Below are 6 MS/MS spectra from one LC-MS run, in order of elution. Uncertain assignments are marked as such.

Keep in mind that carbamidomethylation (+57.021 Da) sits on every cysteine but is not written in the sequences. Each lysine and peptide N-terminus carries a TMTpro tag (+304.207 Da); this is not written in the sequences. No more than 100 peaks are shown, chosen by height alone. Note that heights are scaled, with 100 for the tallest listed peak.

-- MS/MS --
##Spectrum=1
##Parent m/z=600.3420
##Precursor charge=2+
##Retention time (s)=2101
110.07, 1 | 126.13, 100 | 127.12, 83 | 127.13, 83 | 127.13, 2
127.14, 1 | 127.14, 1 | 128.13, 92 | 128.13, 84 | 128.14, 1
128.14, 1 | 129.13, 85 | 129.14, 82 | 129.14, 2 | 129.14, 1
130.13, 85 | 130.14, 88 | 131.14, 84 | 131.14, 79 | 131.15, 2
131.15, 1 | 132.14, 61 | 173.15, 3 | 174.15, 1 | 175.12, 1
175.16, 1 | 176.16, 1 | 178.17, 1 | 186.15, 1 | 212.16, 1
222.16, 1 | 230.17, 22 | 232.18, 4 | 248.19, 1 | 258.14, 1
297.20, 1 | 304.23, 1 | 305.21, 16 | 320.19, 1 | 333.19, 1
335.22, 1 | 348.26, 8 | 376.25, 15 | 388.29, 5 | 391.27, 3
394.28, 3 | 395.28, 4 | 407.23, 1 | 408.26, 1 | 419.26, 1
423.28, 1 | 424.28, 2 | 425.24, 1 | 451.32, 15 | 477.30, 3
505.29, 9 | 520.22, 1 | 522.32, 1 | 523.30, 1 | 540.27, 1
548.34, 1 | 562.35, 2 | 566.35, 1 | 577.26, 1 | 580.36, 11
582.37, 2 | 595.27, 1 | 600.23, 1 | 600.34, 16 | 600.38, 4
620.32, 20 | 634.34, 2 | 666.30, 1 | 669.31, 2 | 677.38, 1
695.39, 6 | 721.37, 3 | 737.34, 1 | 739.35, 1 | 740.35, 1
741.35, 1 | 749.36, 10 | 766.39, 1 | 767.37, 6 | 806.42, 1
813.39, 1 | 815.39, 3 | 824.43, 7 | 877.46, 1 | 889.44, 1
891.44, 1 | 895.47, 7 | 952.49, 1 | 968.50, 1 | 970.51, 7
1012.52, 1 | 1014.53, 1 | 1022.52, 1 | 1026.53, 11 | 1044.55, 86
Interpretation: unidentified

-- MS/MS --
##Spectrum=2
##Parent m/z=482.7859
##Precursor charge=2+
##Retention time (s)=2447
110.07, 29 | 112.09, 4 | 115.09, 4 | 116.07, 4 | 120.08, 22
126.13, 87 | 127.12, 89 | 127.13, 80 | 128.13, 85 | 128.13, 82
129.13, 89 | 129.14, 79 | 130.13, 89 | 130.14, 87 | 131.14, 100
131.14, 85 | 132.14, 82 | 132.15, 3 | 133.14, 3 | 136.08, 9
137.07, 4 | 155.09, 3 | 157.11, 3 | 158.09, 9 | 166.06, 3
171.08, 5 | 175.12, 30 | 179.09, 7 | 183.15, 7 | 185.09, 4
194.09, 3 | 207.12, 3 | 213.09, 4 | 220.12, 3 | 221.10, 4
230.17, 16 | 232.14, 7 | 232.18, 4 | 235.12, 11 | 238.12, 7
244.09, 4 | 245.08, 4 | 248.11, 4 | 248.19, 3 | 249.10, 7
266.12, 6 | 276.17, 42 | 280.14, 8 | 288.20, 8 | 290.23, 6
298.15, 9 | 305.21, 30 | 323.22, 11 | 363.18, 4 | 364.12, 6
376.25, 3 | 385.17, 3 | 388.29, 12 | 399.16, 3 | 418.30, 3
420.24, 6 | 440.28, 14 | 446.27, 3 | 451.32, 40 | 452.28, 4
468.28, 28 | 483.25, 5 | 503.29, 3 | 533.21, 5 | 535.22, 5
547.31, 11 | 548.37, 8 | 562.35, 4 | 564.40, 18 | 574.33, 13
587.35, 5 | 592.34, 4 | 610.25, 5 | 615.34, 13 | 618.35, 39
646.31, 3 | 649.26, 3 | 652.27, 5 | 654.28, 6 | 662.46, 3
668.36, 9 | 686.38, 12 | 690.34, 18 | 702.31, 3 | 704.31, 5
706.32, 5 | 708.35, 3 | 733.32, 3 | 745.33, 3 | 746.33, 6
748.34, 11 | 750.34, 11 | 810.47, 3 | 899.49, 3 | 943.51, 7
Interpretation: not identified

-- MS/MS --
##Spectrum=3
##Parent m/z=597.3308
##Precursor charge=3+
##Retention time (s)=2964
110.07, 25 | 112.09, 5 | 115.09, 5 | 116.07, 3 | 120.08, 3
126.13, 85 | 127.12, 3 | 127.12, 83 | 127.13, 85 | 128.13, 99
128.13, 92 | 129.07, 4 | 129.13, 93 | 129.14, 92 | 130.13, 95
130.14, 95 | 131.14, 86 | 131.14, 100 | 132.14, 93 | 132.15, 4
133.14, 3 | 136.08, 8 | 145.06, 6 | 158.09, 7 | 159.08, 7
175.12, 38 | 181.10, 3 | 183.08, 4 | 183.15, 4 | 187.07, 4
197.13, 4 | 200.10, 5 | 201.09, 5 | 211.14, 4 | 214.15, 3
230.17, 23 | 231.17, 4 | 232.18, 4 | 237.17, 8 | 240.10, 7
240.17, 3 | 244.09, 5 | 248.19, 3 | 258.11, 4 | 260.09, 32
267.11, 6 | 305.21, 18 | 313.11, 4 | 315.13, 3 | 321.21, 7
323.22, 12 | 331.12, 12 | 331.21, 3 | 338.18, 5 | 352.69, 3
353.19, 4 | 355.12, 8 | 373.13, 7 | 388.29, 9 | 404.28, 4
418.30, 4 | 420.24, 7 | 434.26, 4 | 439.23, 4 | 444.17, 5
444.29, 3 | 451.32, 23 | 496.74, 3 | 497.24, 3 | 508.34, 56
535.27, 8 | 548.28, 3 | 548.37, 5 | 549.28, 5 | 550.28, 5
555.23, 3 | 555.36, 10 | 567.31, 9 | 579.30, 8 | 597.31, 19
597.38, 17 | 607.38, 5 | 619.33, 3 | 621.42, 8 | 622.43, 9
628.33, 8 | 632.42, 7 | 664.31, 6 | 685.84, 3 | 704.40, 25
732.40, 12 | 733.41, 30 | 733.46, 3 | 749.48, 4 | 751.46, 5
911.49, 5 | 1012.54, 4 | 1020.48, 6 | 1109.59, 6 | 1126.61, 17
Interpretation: unidentified

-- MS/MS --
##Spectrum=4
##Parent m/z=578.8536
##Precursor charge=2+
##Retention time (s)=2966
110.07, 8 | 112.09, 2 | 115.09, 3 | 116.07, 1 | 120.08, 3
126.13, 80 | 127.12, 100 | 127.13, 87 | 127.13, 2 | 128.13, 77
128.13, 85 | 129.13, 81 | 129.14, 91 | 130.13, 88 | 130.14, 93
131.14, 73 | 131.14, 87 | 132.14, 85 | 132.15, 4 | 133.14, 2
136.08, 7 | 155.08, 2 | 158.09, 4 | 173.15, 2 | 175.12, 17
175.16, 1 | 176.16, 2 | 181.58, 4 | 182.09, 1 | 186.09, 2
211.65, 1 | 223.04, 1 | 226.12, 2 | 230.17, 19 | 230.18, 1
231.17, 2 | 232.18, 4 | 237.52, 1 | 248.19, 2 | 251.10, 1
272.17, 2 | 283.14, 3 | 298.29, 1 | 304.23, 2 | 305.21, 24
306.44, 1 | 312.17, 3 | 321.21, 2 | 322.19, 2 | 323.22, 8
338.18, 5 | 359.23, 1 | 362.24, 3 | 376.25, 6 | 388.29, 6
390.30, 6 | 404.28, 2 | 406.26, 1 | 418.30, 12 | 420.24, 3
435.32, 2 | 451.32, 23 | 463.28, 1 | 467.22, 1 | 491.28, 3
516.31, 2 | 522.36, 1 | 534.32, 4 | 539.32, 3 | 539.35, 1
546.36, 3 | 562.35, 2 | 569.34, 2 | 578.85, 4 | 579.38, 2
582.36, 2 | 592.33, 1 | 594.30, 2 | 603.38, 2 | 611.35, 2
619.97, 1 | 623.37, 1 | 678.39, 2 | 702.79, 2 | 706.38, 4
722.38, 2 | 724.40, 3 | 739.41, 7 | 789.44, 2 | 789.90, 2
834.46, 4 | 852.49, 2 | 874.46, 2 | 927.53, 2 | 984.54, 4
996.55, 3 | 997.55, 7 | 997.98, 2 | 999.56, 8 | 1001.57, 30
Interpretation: no peptide assigned

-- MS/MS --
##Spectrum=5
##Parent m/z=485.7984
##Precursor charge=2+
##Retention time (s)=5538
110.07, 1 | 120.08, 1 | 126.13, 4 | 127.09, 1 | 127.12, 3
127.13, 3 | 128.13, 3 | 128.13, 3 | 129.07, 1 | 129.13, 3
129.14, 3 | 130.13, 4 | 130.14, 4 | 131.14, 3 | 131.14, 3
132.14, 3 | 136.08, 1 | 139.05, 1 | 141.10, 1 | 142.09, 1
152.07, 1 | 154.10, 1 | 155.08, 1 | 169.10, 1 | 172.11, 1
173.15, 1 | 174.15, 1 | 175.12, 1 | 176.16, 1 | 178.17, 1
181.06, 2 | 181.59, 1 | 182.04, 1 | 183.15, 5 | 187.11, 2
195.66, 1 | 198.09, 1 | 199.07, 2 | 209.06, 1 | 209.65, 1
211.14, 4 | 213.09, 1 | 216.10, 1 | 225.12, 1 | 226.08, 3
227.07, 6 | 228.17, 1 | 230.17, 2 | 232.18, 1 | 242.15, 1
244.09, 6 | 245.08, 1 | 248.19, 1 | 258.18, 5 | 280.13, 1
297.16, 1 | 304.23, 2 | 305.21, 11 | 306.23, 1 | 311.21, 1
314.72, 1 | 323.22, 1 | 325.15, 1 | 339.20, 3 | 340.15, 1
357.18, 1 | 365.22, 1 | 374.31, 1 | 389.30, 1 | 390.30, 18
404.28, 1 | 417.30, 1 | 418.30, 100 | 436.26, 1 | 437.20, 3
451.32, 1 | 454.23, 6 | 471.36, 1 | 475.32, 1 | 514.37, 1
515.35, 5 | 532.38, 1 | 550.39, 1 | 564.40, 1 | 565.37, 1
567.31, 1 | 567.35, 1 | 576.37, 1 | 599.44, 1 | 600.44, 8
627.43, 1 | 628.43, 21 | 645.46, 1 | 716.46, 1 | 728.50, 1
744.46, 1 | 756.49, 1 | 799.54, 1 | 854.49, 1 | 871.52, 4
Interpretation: none found

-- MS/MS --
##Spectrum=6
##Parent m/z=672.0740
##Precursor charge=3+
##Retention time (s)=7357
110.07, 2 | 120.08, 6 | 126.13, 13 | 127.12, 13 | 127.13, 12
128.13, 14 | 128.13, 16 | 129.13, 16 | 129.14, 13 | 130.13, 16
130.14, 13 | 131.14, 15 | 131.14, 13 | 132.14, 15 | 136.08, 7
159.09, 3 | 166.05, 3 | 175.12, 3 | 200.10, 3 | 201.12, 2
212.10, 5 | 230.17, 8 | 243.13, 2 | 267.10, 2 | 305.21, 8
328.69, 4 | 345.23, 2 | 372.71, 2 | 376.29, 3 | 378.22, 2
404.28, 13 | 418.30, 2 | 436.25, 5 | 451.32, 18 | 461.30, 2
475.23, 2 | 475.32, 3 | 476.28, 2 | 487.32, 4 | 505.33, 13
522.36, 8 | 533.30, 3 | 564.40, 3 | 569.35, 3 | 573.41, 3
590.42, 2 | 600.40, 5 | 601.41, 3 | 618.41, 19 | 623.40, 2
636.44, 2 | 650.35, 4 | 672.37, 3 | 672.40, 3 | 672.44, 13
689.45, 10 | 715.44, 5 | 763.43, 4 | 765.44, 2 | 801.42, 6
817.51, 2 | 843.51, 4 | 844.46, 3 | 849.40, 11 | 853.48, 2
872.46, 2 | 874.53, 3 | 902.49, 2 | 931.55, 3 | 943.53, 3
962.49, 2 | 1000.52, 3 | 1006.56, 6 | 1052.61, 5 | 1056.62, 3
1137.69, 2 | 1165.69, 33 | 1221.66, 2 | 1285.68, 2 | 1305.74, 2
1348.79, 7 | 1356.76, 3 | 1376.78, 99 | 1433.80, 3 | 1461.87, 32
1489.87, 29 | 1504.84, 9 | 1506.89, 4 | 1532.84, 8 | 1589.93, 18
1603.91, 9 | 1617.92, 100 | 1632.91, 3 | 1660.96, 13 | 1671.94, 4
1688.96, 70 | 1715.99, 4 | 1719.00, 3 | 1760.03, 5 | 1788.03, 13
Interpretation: no reliable match

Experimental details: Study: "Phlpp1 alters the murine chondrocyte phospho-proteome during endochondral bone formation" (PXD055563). Organism of origin: Mus musculus. The sample: material: chondrocytes; extract: total protein (unenriched); fraction: 02. Digested with trypsin. Which instrument? Orbitrap Fusion Lumos.